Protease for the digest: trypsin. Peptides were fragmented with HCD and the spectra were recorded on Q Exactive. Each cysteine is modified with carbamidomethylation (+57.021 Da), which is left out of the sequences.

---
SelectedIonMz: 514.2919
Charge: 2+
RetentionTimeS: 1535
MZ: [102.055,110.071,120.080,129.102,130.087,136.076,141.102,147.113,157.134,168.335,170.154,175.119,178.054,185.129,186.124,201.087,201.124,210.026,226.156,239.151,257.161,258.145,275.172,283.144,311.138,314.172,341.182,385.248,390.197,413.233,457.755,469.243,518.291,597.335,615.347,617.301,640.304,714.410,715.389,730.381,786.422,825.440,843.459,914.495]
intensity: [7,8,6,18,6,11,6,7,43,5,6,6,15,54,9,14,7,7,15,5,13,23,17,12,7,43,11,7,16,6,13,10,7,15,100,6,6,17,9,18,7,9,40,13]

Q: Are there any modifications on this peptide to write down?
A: None to report.

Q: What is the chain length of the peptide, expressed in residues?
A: The peptide has 9 residues.

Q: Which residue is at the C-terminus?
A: Lysine (K)

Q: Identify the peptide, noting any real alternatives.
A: LAEVPKDQK
Reliability: 99%

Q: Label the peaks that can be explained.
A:
ion	m/z
y5+	615.347
b2+	185.129
a2+	157.134
b3+	314.172
y7+	843.459
y2-NH3+	258.145
y1-H2O+	129.102
y6+	714.410
y2+	275.172
y3+	390.197
y5-H2O+	597.335
PK internal	226.156
AE internal	201.087
y8++	457.755
y2-H2O+	257.161
y8+	914.495
PKD internal	341.182
PKDQ internal	469.243
y7-H2O+	825.440
imm(E)	102.055
y4+	518.291
y1+	147.113
b4+	413.233
y1-NH3+	130.087

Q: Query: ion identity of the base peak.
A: m/z 615.347: y5+, the last 5 residues (PKDQK), charge 1+.

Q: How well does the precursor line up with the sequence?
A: Theory gives m/z 514.2928; the error is then -1.7 ppm.

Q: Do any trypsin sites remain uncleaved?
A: n = 1; after K6.